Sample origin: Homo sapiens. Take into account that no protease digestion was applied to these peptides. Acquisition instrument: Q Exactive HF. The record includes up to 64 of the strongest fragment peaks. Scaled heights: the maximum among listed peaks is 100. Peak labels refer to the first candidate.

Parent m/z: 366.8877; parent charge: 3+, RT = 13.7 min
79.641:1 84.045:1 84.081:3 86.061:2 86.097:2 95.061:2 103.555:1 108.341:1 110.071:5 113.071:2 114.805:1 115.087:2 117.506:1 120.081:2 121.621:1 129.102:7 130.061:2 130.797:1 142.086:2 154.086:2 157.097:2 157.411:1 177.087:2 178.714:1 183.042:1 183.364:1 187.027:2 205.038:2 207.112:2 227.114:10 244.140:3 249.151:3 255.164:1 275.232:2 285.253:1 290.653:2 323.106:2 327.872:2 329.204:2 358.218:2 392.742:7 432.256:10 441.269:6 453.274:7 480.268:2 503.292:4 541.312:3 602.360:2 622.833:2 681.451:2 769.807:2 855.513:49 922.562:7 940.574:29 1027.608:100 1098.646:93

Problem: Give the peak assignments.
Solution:
- y2, 177.087
- b2-NH3, 227.114
- b2, 244.140
- b4++, 249.151
- y4, 432.256
- b8-NH3++, 453.274
- b4-NH3, 480.268
- y5, 503.292
- y6, 602.360
- y8, 855.513
- b8, 922.562
- precursor, 1098.646

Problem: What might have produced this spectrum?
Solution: {"SRPRVAVRSA": 0.99}

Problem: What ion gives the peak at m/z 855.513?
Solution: mz=855.513; ion=y8; description=the last 8 residues (PRVAVRSA), charge 1+

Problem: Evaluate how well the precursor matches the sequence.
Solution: Error in ppm: -0.5 (calculated m/z 366.8879).

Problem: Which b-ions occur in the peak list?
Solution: b2, b4 and b8.